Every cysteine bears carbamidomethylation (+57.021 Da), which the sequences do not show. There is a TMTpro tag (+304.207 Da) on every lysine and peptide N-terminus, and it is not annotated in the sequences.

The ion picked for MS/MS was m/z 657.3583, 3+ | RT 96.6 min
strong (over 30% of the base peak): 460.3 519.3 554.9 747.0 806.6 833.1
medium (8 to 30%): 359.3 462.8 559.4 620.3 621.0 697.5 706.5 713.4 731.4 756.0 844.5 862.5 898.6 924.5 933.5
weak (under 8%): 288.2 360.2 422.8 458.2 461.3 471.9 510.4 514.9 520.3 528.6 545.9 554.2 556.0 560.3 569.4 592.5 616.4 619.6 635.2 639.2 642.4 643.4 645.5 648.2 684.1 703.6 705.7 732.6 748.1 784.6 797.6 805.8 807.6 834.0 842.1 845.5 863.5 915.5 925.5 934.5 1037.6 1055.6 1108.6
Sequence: YTPEEIAMATVTALR
Confidence in the match: 99%
Other candidates: none found
Bonds covered: 10 of 14
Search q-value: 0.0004
Species: Homo sapiens
Precursor neutral mass: 1969.053 Da
Residues the ladder does not order: Y1-T2, P3-E5, A9-T10
Peak labels: 554.9 -> b7^2, 747.0 -> b11-H2O^2, 806.6 -> b12^2, 833.1 -> b13-H2O^2, 460.3 -> y4, 519.3 -> b6^2, 620.3 -> b8^2, 706.5 -> b10^2, 731.4 -> y7, 862.5 -> y8, 359.3 -> y3, 559.4 -> y5, 898.6 -> b14^2, 924.5 -> b5, 844.5 -> y8-H2O, 697.5 -> b10-H2O^2, 462.8 -> b5^2, 933.5 -> y9, 713.4 -> y7-H2O, 756.0 -> b11^2, 288.2 -> y2, 915.5 -> y9-H2O, 461.3 -> y4 13C, 560.3 -> y5 13C, 863.5 -> y8 13C, 732.6 -> y7 13C, 842.1 -> b13^2, 642.4 -> y6-H2O, 925.5 -> b5 13C, 1108.6 -> b7, 1037.6 -> b6, 360.2 -> y3 13C, 569.4 -> b2, 934.5 -> y9 13C, 545.9 -> b7-H2O^2

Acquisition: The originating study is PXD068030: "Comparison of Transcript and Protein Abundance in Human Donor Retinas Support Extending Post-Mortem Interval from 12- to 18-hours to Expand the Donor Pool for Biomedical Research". Species of origin: Homo sapiens. Recorded for this sample: material: retina (macular punch inferior to fovea); mixed in multiplex: post-mortem interval 12 h and 18 h, 7 donors; fraction: high pH fraction 28% acetonitrile. Proteins were cut into peptides with trypsin. The peptide ions were fragmented by CID; the mass spectrometer was Orbitrap Eclipse. Fragments were measured at unit resolution, so match them within 0.5 m/z.